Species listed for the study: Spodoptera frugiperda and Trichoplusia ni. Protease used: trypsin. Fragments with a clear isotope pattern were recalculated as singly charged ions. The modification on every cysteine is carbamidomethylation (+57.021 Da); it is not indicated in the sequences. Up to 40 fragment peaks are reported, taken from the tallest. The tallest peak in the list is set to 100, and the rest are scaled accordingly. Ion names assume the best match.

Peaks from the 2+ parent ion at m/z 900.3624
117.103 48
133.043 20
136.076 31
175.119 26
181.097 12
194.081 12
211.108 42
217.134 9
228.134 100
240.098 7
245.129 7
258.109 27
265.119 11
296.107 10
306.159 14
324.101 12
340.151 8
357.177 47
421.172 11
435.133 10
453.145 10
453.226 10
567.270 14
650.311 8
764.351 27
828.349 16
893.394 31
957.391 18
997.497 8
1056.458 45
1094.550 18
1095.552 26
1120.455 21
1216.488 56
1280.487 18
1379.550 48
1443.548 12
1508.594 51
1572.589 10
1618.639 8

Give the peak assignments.
imm(C(cam)) (133.043), imm(Y) (136.076), y1 (175.119), b2-NH3 (211.108), b2 (228.134), internal QE-H2O (240.098), internal QE (258.109), internal YC-CO (296.107), y2 (306.159), internal YC (324.101), b3-NH3 (340.151), b3 (357.177), internal QEY (421.172), internal EYC-H2O (435.133), internal EYC (453.145), y3 (453.226), y4 (567.270), y5-CH4SO (650.311), y6-CH4SO (764.351), y6 (828.349), y7-CH4SO (893.394), y7 (957.391), y8-CH4SO (1056.458), y8 (1120.455), y9-CH4SO (1216.488), y9 (1280.487), y10-CH4SO (1379.550), y10 (1443.548), y11-CH4SO (1508.594), y11 (1572.589)

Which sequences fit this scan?
VQEYCYENM[+15.9949]NFMR (prob. 0.99)

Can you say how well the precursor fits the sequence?
By calculation the m/z is 900.3629, which means an error of -0.6 ppm.

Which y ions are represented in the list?
y1, y2, y3, y4, y6, y7, y8, y9, y10 and y11.

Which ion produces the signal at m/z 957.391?
m/z 957.391 corresponds to y7, i.e. the last 7 residues (ENMNFMR), charge 1+.